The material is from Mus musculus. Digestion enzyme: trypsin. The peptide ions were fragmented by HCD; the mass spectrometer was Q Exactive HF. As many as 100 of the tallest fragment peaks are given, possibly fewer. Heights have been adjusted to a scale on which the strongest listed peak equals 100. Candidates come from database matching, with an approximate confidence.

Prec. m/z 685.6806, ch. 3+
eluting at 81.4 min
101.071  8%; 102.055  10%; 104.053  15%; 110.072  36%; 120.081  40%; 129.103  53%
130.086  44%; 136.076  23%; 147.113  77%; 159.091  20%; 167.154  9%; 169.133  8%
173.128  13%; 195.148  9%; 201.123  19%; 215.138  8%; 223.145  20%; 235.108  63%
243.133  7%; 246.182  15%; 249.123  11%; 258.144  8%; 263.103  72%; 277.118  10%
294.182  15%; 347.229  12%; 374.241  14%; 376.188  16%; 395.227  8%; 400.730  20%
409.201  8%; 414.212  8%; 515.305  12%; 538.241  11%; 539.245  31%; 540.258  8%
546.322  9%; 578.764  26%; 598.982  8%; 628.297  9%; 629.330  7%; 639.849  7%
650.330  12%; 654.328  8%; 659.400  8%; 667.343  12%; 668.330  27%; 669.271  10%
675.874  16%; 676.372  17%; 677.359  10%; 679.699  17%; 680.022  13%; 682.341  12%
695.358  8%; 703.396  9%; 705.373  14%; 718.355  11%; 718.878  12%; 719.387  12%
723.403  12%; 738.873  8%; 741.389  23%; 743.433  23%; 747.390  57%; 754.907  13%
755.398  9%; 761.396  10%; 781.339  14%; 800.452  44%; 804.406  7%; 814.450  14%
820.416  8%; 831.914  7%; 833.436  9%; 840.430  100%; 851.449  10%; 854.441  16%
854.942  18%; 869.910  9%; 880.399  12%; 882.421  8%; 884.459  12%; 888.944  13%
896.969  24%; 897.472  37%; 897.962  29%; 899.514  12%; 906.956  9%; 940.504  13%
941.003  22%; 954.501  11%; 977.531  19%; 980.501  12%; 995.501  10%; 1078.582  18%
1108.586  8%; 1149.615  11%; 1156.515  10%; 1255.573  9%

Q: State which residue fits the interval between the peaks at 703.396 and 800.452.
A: The interval measures 97.056 and matches proline (P), residue mass 97.053.

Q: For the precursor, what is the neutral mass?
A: The calculation (m/z − 1.00728) × 3 returns 2054.020 Da.

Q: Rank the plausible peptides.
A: DFIWGHREDVPSLEGAVK
Certainty: 99%

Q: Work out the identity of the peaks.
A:
- 102.055: imm. E
- 110.072: imm. H
- 120.081: imm. F
- 129.103: y1-H2O
- 130.086: y1-NH3
- 147.113: y1
- 159.091: imm. W
- 173.128: int. SL-CO
- 201.123: int. SL
- 215.138: int. LE-CO
- 235.108: a2
- 243.133: int. LE
- 246.182: y2
- 263.103: b2
- 374.241: y4
- 376.188: b3
- 400.730: y8²⁺
- 538.241: int. HRED
- 578.764: b9²⁺
- 628.297: b10²⁺
- 703.396: y7
- 718.878: y13²⁺
- 738.873: y14-NH3²⁺
- 747.390: y14²⁺
- 800.452: y8
- 831.914: y15-NH3²⁺
- 840.430: y15²⁺
- 869.910: b15²⁺
- 896.969: y16²⁺
- 897.472: y16²⁺+i
- 899.514: y9
- 1156.515: b9
- 1255.573: b10

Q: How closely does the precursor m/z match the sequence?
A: Using the theoretical m/z of 685.6813, one obtains an error of -1.1 ppm.

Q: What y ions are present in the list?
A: y1, y2, y4, y7, y8, y9, y13, y14, y15 and y16.

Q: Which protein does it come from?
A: GDP-fucose protein O-fucosyltransferase 2 (Pofut2, Q8VHI3), residues 297 to 314.

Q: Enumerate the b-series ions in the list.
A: b2, b3, b9, b10 and b15.